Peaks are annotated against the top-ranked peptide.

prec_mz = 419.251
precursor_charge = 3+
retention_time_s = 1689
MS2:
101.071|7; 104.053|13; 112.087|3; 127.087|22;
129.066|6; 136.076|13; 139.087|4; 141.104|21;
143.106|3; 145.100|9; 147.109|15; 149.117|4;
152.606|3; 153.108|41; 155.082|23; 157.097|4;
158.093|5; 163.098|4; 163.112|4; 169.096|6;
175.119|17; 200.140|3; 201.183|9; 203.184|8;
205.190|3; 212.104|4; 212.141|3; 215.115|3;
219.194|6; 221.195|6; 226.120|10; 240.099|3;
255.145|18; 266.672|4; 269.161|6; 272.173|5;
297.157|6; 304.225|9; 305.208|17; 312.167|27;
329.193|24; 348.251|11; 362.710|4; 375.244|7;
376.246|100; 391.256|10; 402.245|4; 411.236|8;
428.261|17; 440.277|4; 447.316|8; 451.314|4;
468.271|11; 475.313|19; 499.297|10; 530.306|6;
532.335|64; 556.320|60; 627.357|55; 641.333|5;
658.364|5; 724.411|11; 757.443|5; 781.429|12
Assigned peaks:
| m/z | ion |
|---|---|
| 451.314 | y1 +K(+304.21) |
| 724.411 | y4 +DAS |
| 362.710 | y4(2+) |
| 781.429 | y5 +G |
| 376.246 | b1 +(+304.21)-A |
| 475.313 | b2 +V |
| 532.335 | b3 +G |
| 348.251 | a1 |
| 447.316 | a2 |
| 305.208 | intact tag |
Candidates:
1. (+304.21)-AVGDASK(+304.21) [0.80]

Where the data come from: Organism of origin: Capra hircus. Proteolytic enzyme: trypsin. Run on Q Exactive HF.